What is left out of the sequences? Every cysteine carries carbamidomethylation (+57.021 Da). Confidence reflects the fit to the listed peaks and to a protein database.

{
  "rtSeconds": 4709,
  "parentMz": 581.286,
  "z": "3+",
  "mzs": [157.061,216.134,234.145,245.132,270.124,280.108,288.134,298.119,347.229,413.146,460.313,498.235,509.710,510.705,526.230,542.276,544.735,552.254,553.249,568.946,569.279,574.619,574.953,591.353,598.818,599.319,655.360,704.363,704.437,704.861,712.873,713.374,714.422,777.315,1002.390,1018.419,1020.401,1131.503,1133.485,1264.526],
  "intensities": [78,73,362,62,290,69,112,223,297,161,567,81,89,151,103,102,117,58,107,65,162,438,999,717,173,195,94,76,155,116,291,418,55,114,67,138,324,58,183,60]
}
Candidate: EWDLLNENIMLLSK and an aluminium ion in place of three protons (+23.958 Da), position not fixed by the fragments
Est. probability: 40%
Measured neutral mass: 1740.836 Da
Assigned peaks: 234.145 -> y2 | 347.229 -> y3 | 460.313 -> y4 | 591.353 -> y5 | 704.437 -> y6 | 216.134 -> y2-18 | 704.861 -> y12-18(2+) | 298.119 -> b2-18 | 413.146 -> b3-18 | 526.230 -> b4-18 | 1020.401 -> b8-18 | 1133.485 -> b9-18 | 1264.526 -> b10-18 | 288.134 -> a2 | 245.132 -> int(IM)

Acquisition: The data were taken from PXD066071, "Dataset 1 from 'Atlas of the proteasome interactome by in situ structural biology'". The sample was sourced from Homo sapiens. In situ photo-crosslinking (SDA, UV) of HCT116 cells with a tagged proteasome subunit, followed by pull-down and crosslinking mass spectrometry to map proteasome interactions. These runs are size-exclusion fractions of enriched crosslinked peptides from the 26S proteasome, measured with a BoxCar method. The sample: treatment: in situ SDA crosslinking with UV; fraction: SEC fraction 8. Protease for the digest: trypsin. Tandem mass spectra were obtained on Orbitrap Eclipse.